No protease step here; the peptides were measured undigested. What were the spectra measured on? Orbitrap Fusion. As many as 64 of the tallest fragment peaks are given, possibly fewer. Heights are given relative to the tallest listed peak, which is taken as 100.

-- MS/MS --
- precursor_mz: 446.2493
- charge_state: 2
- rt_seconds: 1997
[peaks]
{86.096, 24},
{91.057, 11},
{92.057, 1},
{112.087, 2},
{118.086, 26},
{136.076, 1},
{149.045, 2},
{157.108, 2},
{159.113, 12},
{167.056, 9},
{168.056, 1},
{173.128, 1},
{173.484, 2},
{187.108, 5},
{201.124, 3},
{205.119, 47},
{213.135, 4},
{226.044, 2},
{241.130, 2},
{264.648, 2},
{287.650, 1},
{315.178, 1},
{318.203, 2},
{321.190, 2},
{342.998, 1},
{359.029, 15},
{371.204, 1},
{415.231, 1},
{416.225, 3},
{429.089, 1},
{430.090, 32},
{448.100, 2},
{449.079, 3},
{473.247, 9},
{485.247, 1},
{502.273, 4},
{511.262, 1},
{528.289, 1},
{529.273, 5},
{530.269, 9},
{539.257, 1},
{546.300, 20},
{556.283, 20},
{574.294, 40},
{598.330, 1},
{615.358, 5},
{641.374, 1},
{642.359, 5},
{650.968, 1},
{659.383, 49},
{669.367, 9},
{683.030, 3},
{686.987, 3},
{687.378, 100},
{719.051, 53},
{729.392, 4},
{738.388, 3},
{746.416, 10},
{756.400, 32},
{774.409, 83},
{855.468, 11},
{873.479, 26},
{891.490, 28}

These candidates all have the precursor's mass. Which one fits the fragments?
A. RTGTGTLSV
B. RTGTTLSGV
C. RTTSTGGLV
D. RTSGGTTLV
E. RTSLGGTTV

A, which is RTGTGTLSV. The b and y ion matches total 10 for A, 4 for B, 2 for C, 2 for D and 2 for E.

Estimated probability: 99%
Matched peaks:
- 86.096: imm L/I
- 112.087: imm R-NH3
- 118.086: y1
- 173.128: int. LS-CO
- 187.108: y2-H2O
- 201.124: int. LS
- 205.119: y2
- 241.130: b2-NH3
- 287.650: b6^2
- 315.178: b3
- 318.203: y3
- 416.225: b4
- 473.247: b5
- 546.300: a6
- 556.283: b6-H2O
- 574.294: b6
- 659.383: a7
- 669.367: b7-H2O
- 687.378: b7
- 746.416: a8
- 756.400: b8-H2O
- 774.409: b8
- 891.490: precursor